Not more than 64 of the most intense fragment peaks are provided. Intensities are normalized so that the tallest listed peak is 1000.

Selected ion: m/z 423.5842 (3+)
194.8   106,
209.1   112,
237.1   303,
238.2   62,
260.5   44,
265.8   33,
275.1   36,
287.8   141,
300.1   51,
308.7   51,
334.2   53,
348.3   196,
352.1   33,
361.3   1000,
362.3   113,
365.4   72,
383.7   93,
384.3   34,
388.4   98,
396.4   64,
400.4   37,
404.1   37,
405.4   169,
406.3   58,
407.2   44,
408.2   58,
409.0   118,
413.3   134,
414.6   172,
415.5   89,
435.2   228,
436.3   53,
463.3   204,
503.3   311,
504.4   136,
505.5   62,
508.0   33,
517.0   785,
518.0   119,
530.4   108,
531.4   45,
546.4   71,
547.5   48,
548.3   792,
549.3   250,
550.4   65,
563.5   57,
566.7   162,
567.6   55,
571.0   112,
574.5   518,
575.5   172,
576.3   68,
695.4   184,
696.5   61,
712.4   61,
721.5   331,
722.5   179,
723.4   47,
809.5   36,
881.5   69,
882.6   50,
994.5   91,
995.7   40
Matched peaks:
388.4  y3 +IKK
194.8  y3++
503.3  y4 +D
574.5  y5 +A
287.8  y5++
721.5  y6 +F
361.3  y6++
517.0  y9++ +PTI
566.7  y10++ +V
237.1  b2 +HV
334.2  b3 +P
435.2  b4 +T
548.3  b5 +I
695.4  b6 +F
348.3  b6++
383.7  b7++ +A
881.5  b8 +D
994.5  b9 +I
409.0  y7-H2O++
530.4  b5-H2O
209.1  a2 or b4-H2O++
436.3  b4 iso1
504.4  y4 iso1
531.4  b5-H2O iso1
549.3  b5 iso1
575.5  y5 iso1
696.5  b6 iso1
722.5  y6 iso1
882.6  b8 iso1
995.7  b9 iso1
Call: HVPTIFADIKK
Conf.: 0.99
Modifications: none | Monoisotopic mass: 1267.7289 Da | Mass error: +1.5 ppm | Matched intensity: 74% | Backbone bonds with an ion: 9 of 10 | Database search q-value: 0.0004 | Precursor neutral mass: 1267.731 Da | Stretches of unproven order: none

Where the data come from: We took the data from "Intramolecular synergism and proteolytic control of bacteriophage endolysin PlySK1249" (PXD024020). Species listed for the study: Streptococcus agalactiae FSL S3-026 and Streptococcus dysgalactiae subsp. equisimilis SK1249. For digestion, trypsin was used. Expect fragment mass errors of up to 0.5 m/z.